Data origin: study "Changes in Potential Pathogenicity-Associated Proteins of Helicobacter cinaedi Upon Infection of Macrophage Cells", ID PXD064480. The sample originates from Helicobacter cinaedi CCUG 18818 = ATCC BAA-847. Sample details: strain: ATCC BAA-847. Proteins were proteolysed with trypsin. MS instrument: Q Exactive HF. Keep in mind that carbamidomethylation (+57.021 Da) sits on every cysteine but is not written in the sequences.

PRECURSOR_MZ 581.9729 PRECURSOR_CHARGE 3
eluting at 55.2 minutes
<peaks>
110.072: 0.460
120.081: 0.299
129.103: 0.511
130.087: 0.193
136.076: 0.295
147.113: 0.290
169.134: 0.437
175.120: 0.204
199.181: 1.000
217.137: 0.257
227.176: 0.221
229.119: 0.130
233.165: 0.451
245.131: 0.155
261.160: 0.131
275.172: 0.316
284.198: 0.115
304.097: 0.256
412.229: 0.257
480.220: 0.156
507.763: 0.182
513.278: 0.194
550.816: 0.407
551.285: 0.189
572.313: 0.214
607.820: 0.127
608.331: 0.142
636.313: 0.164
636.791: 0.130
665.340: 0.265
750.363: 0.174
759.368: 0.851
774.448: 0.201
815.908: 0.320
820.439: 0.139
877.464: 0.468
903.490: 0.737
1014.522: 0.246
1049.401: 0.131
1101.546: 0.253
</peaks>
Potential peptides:
#1 ILGMDLSHGGHLTHGAK, 0.99
Modified residues: none
Precursor mass error: +4.7 ppm
Share of listed intensity explained: 61%
Bond coverage: 13 of 16
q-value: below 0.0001
From protein: Serine hydroxymethyltransferase (glyA, A0ABN0BBL3)
Location: 113-129
Measured neutral mass: 1742.897 Da
Order not fixed by the main ion series: G10-L12, G15-A16
Assigned peaks: 110.072: Imm-H, 129.103: y1-H2O, 130.087: y1-NH3, 147.113: y1, 199.181: a2, 227.176: b2, 229.119: int DL, 275.172: y3, 284.198: b3, 304.097: int GMD, 412.229: y4, 507.763: y10²⁺, 513.278: y5, 551.285: y11²⁺, 607.820: y12²⁺, 665.340: y13²⁺, 750.363: y15-H2O²⁺, 759.368: y15²⁺, 815.908: y16²⁺, 820.439: y8, 877.464: y9, 1014.522: y10, 1101.546: y11